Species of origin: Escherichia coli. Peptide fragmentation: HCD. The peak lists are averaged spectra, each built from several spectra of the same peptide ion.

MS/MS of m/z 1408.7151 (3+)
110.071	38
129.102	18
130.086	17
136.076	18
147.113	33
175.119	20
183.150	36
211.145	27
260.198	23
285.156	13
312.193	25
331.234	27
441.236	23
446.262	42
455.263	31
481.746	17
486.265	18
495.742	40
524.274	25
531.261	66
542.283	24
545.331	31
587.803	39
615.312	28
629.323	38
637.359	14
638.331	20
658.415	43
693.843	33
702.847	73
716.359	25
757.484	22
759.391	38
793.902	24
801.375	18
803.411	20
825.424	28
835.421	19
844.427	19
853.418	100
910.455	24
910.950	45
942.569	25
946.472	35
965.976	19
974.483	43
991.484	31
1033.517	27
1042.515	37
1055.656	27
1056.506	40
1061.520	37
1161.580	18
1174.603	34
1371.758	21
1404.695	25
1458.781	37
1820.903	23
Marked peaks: y1 = 147.11; y2 = 260.20; y3 = 331.23; y4 = 446.26; y5 = 545.33; y6 = 658.42; y7 = 757.48; y9 = 942.57; y10 = 1055.66; y14 = 1371.76; y15 = 1458.78; b4 = 486.27; b5 = 615.31; b6 = 716.36; b7 = 853.42; b8^2+ = 495.74; b9 = 1061.52; b9^2+ = 531.26; b10 = 1174.60; b10^2+ = 587.80; b11^2+ = 638.33; b12 = 1404.70; b12^2+ = 702.85; b13^2+ = 759.39; b16 = 1820.90; b16^2+ = 910.95; b17^2+ = 946.47; b19^2+ = 1056.51; b21^2+ = 1161.58; y1-H2O = 129.10; y1-NH3 = 130.09; b11-H2O^2+ = 629.32; b12-H2O^2+ = 693.84; b14-H2O^2+ = 793.90; b15-H2O^2+ = 844.43; b18-H2O^2+ = 965.98; a7 = 825.42; a9 = 1033.52; int. PI-CO = 183.15; int. PI = 211.15; int. GQV = 285.16; int. PIT = 312.19; int. PITE = 441.24; int. PITET = 542.28; imm H = 110.07; imm Y = 136.08
Putative IDs:
#1 RISEETHHALTELSTN[Deamidated]AGYPITETLSGSGDLGQVLVDAIK	99%
Modified residues: deamidation on N16 | Formula: C182H295N49O66 | Monoisotopic mass: 4223.1234 Da | Explained intensity: 83% | Backbone bonds with an ion: 25 of 39 | Protein: Universal stress protein A (uspA, P0AED0) | Residues the ladder does not order: R1-E4, S14-N16, G18-Y19, P20-I21, T22-L25, G27-D30, G32-Q33